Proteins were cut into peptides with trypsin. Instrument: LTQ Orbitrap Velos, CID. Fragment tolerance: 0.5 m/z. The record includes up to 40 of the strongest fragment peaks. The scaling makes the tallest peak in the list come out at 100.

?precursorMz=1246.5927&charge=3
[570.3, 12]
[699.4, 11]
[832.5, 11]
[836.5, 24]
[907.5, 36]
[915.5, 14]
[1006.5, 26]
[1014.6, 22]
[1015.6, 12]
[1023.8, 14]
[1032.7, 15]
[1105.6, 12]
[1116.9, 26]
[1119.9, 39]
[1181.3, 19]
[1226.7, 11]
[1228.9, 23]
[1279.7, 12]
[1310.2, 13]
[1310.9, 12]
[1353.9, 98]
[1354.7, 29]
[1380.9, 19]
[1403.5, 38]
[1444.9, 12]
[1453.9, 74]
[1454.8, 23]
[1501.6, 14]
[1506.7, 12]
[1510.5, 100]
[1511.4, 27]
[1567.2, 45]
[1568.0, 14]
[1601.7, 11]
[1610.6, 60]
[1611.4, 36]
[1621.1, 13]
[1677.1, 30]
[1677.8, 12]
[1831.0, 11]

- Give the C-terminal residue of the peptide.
  Arginine (R)

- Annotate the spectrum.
  570.3 is y5, 699.4 is y6, 836.5 is y7, 907.5 is y8, 1006.5 is y9, 1105.6 is y10, 1279.7 is y11, 1380.9 is y12, 1831.0 is y16, 1023.8 is y18^2+, 1116.9 is y19^2+, 1181.3 is y20^2+, 1310.2 is y22^2+, 1353.9 is y23^2+, 1403.5 is y24^2+, 1453.9 is y25^2+, 1510.5 is y26^2+, 1567.2 is y27^2+, 1610.6 is y28^2+, 832.5 is b7, 1032.7 is b9, 1506.7 is b13, 1677.1 is b29^2+, 1444.9 is y25-H2O^2+, 915.5 is b8-H2O, 1014.6 is b9-H2O or y18-H2O^2+, 1119.9 is y29^3+ or b10

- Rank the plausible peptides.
  * YFAHSILTVSEEEWNTGETYTC(pam)VVAHEALPNR - 0.90

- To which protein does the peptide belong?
  Immunoglobulin heavy constant mu (IGHM, P01871), residues 392 to 423.